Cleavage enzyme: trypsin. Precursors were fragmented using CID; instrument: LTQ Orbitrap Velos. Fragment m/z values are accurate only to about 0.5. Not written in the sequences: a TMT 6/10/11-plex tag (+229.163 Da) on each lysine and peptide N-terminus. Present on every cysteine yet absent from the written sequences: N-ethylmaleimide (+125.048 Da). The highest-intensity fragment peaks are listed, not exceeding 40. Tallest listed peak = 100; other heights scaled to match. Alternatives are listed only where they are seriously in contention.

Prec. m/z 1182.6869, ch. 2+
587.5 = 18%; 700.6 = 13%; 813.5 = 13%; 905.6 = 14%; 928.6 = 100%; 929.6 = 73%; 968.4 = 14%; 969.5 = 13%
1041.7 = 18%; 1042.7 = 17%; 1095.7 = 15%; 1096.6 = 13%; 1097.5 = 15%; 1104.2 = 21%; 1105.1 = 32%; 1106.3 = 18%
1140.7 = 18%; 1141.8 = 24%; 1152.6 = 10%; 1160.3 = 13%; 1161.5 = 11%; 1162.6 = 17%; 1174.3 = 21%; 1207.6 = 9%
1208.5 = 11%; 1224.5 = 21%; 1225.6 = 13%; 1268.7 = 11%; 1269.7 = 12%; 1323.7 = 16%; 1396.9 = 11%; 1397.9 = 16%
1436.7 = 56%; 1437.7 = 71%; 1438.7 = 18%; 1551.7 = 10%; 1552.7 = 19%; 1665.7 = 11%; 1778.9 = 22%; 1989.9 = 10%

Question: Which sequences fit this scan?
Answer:
1. KLLDLVQQSCNYK (prob. 0.99)

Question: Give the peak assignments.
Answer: y5 = 968.4 | y7 +QQ = 1224.5 | y8 +V = 1323.7 | y9 +L = 1436.7 | y10 +D = 1551.7 | b1 +K = 587.5 | b2 +L = 700.6 | b3 +L = 813.5 | b4 +D = 928.6 | b5 +L = 1041.7 | b6 +V = 1140.7 | b7 +Q = 1268.7 | b8 +Q = 1396.9 | y7-NH3 = 1207.6 | b4 M+1 = 929.6 | y7 M+1 = 1225.6

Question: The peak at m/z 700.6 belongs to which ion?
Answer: m/z 700.6, ion b2, the first 2 residues (KL), charge 1+.

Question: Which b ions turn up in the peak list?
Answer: b1, b2, b3, b4, b5, b6, b7 and b8.

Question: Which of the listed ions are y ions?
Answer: y5, y7, y8, y9 and y10.